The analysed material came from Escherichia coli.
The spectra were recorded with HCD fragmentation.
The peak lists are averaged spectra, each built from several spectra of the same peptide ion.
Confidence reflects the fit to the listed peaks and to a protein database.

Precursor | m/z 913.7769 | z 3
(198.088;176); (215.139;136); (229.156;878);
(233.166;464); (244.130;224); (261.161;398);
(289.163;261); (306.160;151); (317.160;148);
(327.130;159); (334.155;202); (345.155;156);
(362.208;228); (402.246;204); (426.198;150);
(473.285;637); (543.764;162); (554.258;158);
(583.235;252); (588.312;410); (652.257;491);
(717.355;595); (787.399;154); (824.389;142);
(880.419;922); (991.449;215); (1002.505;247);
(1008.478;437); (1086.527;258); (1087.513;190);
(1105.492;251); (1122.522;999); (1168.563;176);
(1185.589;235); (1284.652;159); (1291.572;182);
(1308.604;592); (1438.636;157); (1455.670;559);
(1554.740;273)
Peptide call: FITPDNVQNGVVFWNQYEDALNR
Conf.: 0.99
Mods: none
Elemental formula: C124H179N33O38
Calculated mass: 2738.3089 Da
Matched intensity: 78%
Taxon: Escherichia coli
Order not fixed by the main ion series: F1-I2, P4-V7, Q8-G10, N22-R23
Peak labels:
| m/z | ion |
|---|---|
| 1122.522 | y9 |
| 880.419 | y7 |
| 473.285 | y4 |
| 717.355 | y6 |
| 1308.604 | y10 |
| 1455.670 | y11 |
| 233.166 | a2 |
| 1008.478 | y8 |
| 588.312 | y5 |
| 261.161 | b2 |
| 1554.740 | y12 |
| 289.163 | y2 |
| 1086.527 | b10 |
| 1105.492 | y9-NH3 |
| 1185.589 | b11 |
| 362.208 | b3 |
| 991.449 | y8-NH3 |
| 402.246 | y3 |
| 334.155 | int. FW |
| 1087.513 | b10 isotope |
| 1291.572 | y10-NH3 |
| 1168.563 | b11-NH3 |
| 327.130 | int. PDN |
| 1284.652 | b12 |
| 554.258 | int. PDNVQ |
| 1438.636 | y11-NH3 |
| 787.399 | b7 |
| 306.160 | int. FW-CO |
| 426.198 | int. PDNV |
| 215.139 | int. IT |